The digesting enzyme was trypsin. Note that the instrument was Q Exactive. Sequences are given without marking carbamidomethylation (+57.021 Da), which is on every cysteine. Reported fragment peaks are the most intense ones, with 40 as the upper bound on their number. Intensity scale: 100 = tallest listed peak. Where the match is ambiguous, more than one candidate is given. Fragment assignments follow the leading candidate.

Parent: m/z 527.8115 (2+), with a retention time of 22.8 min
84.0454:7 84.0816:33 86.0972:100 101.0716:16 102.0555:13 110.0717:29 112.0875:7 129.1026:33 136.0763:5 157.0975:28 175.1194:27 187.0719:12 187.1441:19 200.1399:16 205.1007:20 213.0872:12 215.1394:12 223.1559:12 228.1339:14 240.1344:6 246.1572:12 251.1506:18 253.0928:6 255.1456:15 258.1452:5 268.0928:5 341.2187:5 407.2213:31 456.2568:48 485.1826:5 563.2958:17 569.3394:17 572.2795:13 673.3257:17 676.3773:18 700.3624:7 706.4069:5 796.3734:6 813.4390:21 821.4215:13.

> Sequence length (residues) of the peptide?
The peptide has 8 residues.

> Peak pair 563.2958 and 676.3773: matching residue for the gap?
Spacing 113.0815 -> leucine or isoleucine (L/I), residue mass 113.0841.

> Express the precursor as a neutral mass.
1053.608 Da, from (m/z − 1.00728) × 2.

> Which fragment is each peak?
y1 175.12
y4 563.30
y5 676.38
y6 813.44
y6 2+ 407.22
y2-NH3 255.15
immonium Q-NH3 84.05
immonium K-NH3 84.08
immonium L/I 86.10
immonium Q 101.07
immonium H 110.07
immonium R-NH3 112.09
immonium Y 136.08

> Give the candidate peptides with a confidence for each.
{"KIHIQYPR": "99%"}

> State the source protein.
Protein translocase subunit SecY (secY, A1B048), residues 243 to 250.

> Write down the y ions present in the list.
y1, y4, y5 and y6.

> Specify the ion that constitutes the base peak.
At m/z 86.0972 the ion is immonium L/I, which denotes the immonium ion of leucine or isoleucine.